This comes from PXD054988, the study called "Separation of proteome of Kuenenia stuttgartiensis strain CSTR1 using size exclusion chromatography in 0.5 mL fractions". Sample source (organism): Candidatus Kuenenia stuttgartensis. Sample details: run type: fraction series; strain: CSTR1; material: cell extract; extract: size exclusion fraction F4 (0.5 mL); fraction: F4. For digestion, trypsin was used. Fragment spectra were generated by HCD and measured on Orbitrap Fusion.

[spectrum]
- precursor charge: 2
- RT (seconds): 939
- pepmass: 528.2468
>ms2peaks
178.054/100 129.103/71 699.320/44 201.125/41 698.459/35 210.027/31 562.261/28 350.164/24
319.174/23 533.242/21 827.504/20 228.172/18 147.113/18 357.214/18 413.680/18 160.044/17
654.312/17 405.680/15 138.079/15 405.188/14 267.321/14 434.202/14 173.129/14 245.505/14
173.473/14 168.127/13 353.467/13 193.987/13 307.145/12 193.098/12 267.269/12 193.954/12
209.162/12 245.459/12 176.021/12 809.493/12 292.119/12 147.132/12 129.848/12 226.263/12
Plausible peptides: {"DLQHQDGSR": 0.99}
Modified residues: none; Chemical formula: C41H66N16O17; Calculated monoisotopic mass: 1054.4792 Da; Error: -0.1 ppm; Intensity explained: 24%; Backbone bonds with an ion: 4 of 8; From protein: S-layer protein (KsCSTR_09970, A0A6G7GLF5); Taxon: Kuenenia stuttgartiensis; Termini: one end was not made by the enzyme
Ions assigned: 201.13 a2, 319.17 y3, 350.16 y6^2, 405.19 y7-H2O^2, 405.68 y7-NH3^2, 434.20 y4, 562.26 y5, 699.32 y6